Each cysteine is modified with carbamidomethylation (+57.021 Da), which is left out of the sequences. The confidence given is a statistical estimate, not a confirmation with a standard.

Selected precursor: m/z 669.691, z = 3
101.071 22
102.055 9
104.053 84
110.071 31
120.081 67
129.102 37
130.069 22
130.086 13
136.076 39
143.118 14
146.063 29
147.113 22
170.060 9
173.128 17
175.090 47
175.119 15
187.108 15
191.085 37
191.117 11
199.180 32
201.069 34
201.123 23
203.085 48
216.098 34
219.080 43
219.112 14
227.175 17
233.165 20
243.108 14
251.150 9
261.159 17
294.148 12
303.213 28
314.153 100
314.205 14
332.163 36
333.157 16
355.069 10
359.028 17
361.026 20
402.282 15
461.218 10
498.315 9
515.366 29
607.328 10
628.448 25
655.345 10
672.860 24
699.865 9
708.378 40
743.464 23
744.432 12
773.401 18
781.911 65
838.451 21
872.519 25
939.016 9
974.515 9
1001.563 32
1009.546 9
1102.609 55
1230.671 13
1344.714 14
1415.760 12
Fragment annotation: y1 +K 147.113, y2 +R 303.213, y3 +V 402.282, y4 +L 515.366, y5 +I 628.448, y7 +ED 872.519, y8 +E 1001.563, y9 +T 1102.609, y10 +Q 1230.671, y11 +N 1344.714, y11^2+ 672.860, y12 +A 1415.760, y12^2+ 708.378, y13^2+ +F 781.911, y14^2+ +I 838.451, b2 +MS 219.080, b3 +L 332.163, y1-H2O 129.102, y1-NH3 130.086, y10-NH3^2+ 607.328, y12-NH3^2+ 699.865, y13-NH3^2+ 773.401, b2-H2O 201.069, b3-H2O 314.153, a2 191.085, internal SL-CO 173.128, internal FA-CO 191.117, internal LI-CO 199.180, internal SL 201.123, internal FA 219.112, internal LI 227.175, internal IF-CO 233.165, internal NQ 243.108, internal IF 261.159, internal SLI 314.205, internal FAN 333.157, imm. Q 101.071, imm. E 102.055, imm. M 104.053, imm. F 120.081
Sequences that fit:
* MSLIFANQTEEDILVRK - 99%
PTMs: none
Calculated mass: 2006.0507 Da
Protein match: NADH-cytochrome b5 reductase 2 (CYB5R2, Q6BCY4)
Taxon: Homo sapiens
Measured neutral mass: 2006.051 Da

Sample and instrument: This one is from Homo sapiens. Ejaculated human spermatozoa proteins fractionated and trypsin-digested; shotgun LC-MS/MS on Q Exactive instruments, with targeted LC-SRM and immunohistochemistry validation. Conditions of this sample: material: ejaculated spermatozoa. Digestion was done with trypsin. Precursor fragmentation: HCD.